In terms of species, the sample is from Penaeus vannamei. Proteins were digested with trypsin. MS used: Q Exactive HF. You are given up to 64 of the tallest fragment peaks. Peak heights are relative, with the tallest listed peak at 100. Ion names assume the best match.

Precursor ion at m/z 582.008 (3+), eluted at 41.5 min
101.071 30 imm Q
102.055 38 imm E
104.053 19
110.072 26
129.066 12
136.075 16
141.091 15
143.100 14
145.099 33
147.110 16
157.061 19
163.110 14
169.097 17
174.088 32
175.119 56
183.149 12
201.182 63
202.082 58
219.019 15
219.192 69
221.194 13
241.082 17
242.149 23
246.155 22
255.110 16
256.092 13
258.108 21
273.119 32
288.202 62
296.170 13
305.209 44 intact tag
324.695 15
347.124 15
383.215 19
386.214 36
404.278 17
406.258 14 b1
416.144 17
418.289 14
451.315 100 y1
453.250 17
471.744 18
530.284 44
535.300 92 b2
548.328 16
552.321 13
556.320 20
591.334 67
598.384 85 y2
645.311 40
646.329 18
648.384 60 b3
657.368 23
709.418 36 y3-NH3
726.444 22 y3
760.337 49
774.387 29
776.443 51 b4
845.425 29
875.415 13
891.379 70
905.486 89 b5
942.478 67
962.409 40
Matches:
* (+304.21)-TELQELQFK(+304.21): near certain
PTMs: an iTRAQ 8-plex tag on the N-terminus and an iTRAQ 8-plex tag on K9
Molecular formula: C65[13C]14H130N18[15N]2O23
Source protein: Synaptosomal-associated protein (C7M84_013203, A0A423SWU4)
Protein's organism: Penaeus vannamei
Neutral mass: 1743.002 Da
Residues whose order the peaks leave open: none